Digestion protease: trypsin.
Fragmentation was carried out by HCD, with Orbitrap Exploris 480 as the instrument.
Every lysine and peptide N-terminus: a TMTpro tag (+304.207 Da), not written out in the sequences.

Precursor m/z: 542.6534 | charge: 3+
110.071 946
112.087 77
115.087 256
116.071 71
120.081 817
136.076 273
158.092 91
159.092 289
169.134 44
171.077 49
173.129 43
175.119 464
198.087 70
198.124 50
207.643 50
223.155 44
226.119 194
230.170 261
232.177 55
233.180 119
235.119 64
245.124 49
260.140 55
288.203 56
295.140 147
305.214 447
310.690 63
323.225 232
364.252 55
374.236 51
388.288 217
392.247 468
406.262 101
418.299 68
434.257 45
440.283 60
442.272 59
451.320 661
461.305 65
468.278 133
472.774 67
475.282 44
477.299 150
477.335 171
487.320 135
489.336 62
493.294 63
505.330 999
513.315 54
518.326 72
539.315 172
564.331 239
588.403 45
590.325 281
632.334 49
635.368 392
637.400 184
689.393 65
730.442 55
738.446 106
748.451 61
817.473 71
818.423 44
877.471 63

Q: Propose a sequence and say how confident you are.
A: SIPQSATWK
Probability correct: 0.99

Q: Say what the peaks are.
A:
* 159.092 = immonium W
* 305.214 = whole tag
* 310.690 = y2-17^2+
* 364.252 = a1
* 392.247 = b1
* 451.320 = y1
* 477.335 = a2
* 487.320 = b2-18
* 505.330 = b2
* 637.400 = y2
* 730.442 = b4
* 738.446 = y3
* 817.473 = b5